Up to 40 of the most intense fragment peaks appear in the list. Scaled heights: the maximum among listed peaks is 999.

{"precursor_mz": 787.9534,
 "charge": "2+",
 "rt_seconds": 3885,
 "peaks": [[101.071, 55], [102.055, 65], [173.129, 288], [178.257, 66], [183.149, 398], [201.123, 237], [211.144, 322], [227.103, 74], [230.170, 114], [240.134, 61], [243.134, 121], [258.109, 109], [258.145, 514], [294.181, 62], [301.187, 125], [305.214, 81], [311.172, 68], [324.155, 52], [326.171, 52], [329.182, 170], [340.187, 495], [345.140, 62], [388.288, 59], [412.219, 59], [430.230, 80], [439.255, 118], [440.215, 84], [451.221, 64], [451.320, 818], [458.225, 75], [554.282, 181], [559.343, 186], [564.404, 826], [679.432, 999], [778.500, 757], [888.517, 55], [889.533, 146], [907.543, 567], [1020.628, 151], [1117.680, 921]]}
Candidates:
- SLGAEPLEVDLK[TMTpro] - 0.99
Formula: C64[13C]7H120N14[15N]2O23
Theoretical neutral mass: 1573.8888 Da
Mass error: +2.2 ppm
Bond coverage: 10 of 11
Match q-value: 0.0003
Source protein: NAD(P) transhydrogenase, mitochondrial (Nnt, Q61941)
Precursor neutral mass: 1573.892 Da
Order taken from the database: S1-L2
Fragment ions: y3 679.432; y7 1117.680; y2 564.404; y1 451.320; y4 778.500; y5 907.543; b3 258.145; internal EPL 340.187; internal PL-CO 183.149; internal PL 211.144; a2 173.129; b2 201.123; y7++ 559.343; internal PLEVD 554.282; b4 329.182; y6 1020.628; y5-H2O 889.533; a4 301.187; internal LE 243.134; internal PLEV 439.255; internal GAE 258.109; b5-H2O 440.215; whole tag 305.214; a5 430.230; b5 458.225; internal EP 227.103; b4-H2O 311.172; E immonium 102.055; b3-H2O 240.134

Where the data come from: The sample was obtained from Mus musculus. Recorded for this sample: material: heart. Protease used: trypsin. The instrument in this experiment was Orbitrap Fusion Lumos; ions were fragmented by HCD.